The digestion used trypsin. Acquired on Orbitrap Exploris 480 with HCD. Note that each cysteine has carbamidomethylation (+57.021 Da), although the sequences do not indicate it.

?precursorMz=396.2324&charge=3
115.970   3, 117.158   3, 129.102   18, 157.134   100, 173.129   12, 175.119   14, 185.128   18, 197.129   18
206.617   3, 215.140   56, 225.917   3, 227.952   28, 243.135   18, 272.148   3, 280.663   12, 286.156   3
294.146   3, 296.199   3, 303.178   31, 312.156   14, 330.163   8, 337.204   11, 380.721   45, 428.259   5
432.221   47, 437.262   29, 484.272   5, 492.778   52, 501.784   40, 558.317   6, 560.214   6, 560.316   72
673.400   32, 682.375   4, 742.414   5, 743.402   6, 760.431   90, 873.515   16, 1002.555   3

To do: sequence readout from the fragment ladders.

From precursor m/z 396.2324 and charge 3+, the neutral mass comes to 1185.675 Da.

y ions, from the C-terminus, starting at water plus a proton (19.018):
y1 175.119: +156.101 = R
y2 303.178: +128.059 = Q
y3 432.221: +129.043 = E
y4 560.316: +128.095 = K
y5 673.400: +113.084 = L/I
y6 760.431: +87.031 = S
y7 873.515: +113.084 = L/I
y8 1002.555: +129.040 = E
What remains between the final y ion and the whole peptide (MH+)? 184.13 = tentatively A + L/I, order unknown

Result: [184.13]ELSLKEQR, incomplete where a mass is shown. L is written for L/I.

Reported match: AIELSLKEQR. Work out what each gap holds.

AI accounts for the 184.13 gap (calc. 184.121).
The whole peptide comes to 1185.672 Da, against 1185.675 measured.

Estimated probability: 99%
Annotated peaks: a2 at 157.134; y1 at 175.119; b2 at 185.128; int IE-CO at 215.140; int IE at 243.135; y4-NH3++ at 272.148; y4++ at 280.663; y2 at 303.178; y5++ at 337.204; y6++ at 380.721; y7-H2O++ at 428.259; y3 at 432.221; y7++ at 437.262; y8-H2O++ at 492.778; y8++ at 501.784; y4 at 560.316; y5 at 673.400; y6-NH3 at 743.402; y6 at 760.431; y7 at 873.515; y8 at 1002.555